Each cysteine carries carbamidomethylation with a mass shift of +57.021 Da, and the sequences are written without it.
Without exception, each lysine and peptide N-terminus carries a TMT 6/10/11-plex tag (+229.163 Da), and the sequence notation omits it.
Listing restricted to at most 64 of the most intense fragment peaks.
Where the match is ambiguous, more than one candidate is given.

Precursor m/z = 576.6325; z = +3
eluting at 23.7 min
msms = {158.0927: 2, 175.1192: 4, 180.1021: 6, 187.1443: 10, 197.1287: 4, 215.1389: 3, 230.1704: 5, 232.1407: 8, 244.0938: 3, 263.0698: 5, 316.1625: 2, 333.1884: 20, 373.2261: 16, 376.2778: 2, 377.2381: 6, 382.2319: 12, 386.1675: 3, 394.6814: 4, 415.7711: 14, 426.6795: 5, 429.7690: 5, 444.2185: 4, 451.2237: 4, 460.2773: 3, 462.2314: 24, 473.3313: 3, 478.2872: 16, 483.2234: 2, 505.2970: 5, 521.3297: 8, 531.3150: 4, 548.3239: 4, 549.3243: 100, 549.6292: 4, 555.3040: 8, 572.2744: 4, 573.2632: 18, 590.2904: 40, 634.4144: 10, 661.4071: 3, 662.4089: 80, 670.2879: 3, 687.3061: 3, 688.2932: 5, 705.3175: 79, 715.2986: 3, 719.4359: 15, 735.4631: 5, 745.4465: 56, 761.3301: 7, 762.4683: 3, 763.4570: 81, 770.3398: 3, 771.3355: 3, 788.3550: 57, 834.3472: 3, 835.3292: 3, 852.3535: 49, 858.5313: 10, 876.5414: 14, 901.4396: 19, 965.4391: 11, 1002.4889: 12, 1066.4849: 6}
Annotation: 175.1192 [y1 +R], 232.1407 [y2 +G], 333.1884 [y3 +T], 462.2314 [y4 +E], 590.2904 [y5 +Q], 705.3175 [y6 +D], 852.3535 [y7 +M(+15.99)], 426.6795 [y7(2+)], 965.4391 [y8 +L], 483.2234 [y8(2+)], 1066.4849 [y9 +T], 451.2237 [y12(3+) +TAI], 377.2381 [b1 +F], 478.2872 [b2 +T], 549.3243 [b3 +A], 662.4089 [b4 +I], 763.4570 [b5 +T], 876.5414 [b6 +L], 158.0927 [y1-NH3], 316.1625 [y3-NH3], 444.2185 [y4-H2O], 572.2744 [y5-H2O], 573.2632 [y5-NH3], 687.3061 [y6-H2O], 688.2932 [y6-NH3], 788.3550 [y7-CH4SO], 834.3472 [y7-H2O], 835.3292 [y7-NH3], 394.6814 [y7-CH4SO(2+)], 901.4396 [y8-CH4SO], 1002.4889 [y9-CH4SO], 460.2773 [b2-H2O], 531.3150 [b3-H2O], 745.4465 [b5-H2O], 858.5313 [b6-H2O], 521.3297 [a3], 634.4144 [a4], 735.4631 [a5], 555.3040 [prec-CH4SO(3+)], 187.1443 [internal-IT-CO], 197.1287 [internal-IT-H2O], 215.1389 [internal-IT], 244.0938 [internal-DQ], 263.0698 [internal-M(+15.99)D], 230.1704 [tag ion]
Candidates, best first:
#1 FTAITLM(+15.99)DQETGR, confident, 99%
Modifications: oxidation on M7 | Molecular formula: C71[13C]4H123N18[15N]O25S | Mass error: -0.3 ppm | Matched intensity: 88% | Bond coverage: 12 of 12 | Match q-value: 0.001 | Taxon: Chlamydomonas reinhardtii | Observed mass: 1726.876 Da

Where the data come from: This one is from Chlamydomonas reinhardtii. Sample details: material: extracellular vesicles from culture medium. Digestion enzyme: trypsin. Acquisition: HCD on Orbitrap Fusion.